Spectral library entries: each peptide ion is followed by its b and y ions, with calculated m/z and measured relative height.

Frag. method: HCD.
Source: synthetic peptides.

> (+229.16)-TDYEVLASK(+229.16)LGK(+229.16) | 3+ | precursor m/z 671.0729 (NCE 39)
331.218	17	b(1)
376.276	24	y(1)
433.297	55	y(2)
446.245	93	b(2)
452.323	7	y(4)(2+)
495.839	14	y(5)(2+)
531.358	14	y(6)(2+)
546.381	39	y(3)
587.900	13	y(7)(2+)
609.308	24	b(3)
637.434	12	y(8)(2+)
701.955	6	y(9)(2+)
733.419	12	b(9)(2+)
738.351	100	b(4)
783.487	14	y(10)(2+)
789.961	5	b(10)(2+)
818.472	4	b(11)(2+)
837.419	59	b(5)
841.000	7	y(11)(2+)
950.503	36	b(6)
990.671	18	y(5)
1021.540	24	b(7)
1061.708	21	y(6)
1108.572	10	b(8)
1174.792	14	y(7)
1273.861	5	y(8)
1402.903	3	y(9)

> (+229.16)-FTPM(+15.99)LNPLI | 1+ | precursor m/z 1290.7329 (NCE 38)
245.186	4	y(2)
342.239	11	y(3)
377.239	73	b(1)
456.282	3	y(4)
478.286	100	b(2)
575.339	4	b(3)
722.374	14	b(4)
813.454	2	y(7)
835.459	5	b(5)
949.501	9	b(6)
1046.554	1	b(7)

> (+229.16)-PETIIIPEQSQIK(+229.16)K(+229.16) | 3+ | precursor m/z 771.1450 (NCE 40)
327.223	2	b(1)
367.270	3	y(2)(2+)
376.276	37	y(1)
423.812	4	y(3)(2+)
456.266	31	b(2)
487.842	5	y(4)(2+)
531.358	8	y(5)(2+)
557.313	61	b(3)
595.387	12	y(6)(2+)
659.908	3	y(7)(2+)
670.397	95	b(4)
708.435	35	y(8)(2+)
733.534	29	y(2)
764.977	8	y(9)(2+)
783.481	100	b(5)
821.519	2	y(10)(2+)
846.618	13	y(3)
896.565	55	b(6)
974.676	6	y(4)
1061.708	13	y(5)
1122.661	4	b(8)
1189.767	6	y(6)
1318.809	4	y(7)
1415.862	44	y(8)
1528.946	7	y(9)
1642.030	2	y(10)

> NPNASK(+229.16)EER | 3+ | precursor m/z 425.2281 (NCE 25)
175.119	27	y(1)
212.103	18	b(2)
304.162	32	y(2)
395.735	39	y(4)(2+)
433.204	32	y(3)
439.251	60	y(5)(2+)
474.769	84	y(6)(2+)
531.791	100	y(7)(2+)
580.317	21	y(8)(2+)

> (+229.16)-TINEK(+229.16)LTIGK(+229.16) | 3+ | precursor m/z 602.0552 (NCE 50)
331.218	100	b(1)
376.276	25	y(1)
433.297	72	y(2)
444.302	36	b(2)
522.826	14	b(5)(2+)
546.381	28	y(3)
558.345	43	b(3)
579.368	4	b(6)(2+)
629.892	3	b(7)(2+)
647.429	29	y(4)
686.434	9	b(8)(2+)
687.387	42	b(4)
760.513	16	y(5)
1044.645	2	b(5)

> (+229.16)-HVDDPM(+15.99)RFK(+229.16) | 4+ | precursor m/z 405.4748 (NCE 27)
184.118	17	b(1)(2+)
233.652	6	b(2)(2+)
291.166	46	b(3)(2+)
308.516	7	y(5)(3+)
340.226	3	y(3)(2+)
348.679	64	b(4)(2+)
367.229	100	b(1)
376.276	10	y(1)
397.206	3	b(5)(2+)
413.744	3	y(4)(2+)
418.223	3	y(8)(3+)
462.270	84	y(5)(2+)
466.298	3	b(2)
519.784	21	y(6)(2+)
523.344	5	y(2)
577.297	42	y(7)(2+)
581.324	3	b(3)
626.831	5	y(8)(2+)
696.351	8	b(4)